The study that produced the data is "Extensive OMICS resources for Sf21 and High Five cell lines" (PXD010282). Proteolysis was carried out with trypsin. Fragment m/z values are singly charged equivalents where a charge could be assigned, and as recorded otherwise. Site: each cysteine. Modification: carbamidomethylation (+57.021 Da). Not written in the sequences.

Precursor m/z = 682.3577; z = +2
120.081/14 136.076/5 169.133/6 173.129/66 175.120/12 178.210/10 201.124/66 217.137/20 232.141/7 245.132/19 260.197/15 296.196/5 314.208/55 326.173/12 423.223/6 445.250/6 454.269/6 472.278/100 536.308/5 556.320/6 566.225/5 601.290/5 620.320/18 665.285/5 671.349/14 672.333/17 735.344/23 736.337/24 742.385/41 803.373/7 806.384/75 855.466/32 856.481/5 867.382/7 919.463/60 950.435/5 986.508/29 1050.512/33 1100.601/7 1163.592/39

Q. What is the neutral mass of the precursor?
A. It is 1362.701 Da, since (m/z − 1.00728) × 2 gives that value.

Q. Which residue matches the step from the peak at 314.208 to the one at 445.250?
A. Observed 131.042, residue mass 131.040, matched to methionine (M).

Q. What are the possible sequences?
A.
* TVLMLADQM(ox)LGR (confident)

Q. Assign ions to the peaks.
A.
| m/z | ion |
|---|---|
| 173.13 | a2 |
| 175.12 | y1 |
| 201.12 | b2 |
| 217.14 | int(LM-CO) |
| 232.14 | y2 |
| 245.13 | int(LM) |
| 296.20 | b3-H2O |
| 314.21 | b3 |
| 445.25 | b4 |
| 556.32 | y5-CH4SO |
| 620.32 | y5 |
| 671.35 | y6-CH4SO |
| 735.34 | y6 |
| 742.39 | y7-CH4SO |
| 806.38 | y7 |
| 855.47 | y8-CH4SO |
| 919.46 | y8 |
| 986.51 | y9-CH4SO |
| 1050.51 | y9 |
| 1163.59 | y10 |

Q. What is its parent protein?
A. non-specific serine/threonine protein kinase (LOC118270268, A0A9R0EZL8, Spodoptera frugiperda), residues 115 to 126 (shared; other genes: 3).

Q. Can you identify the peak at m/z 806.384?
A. The ion y7 accounts for m/z 806.384: the last 7 residues (ADQMLGR), charge 1+.

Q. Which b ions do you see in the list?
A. b2, b3 and b4.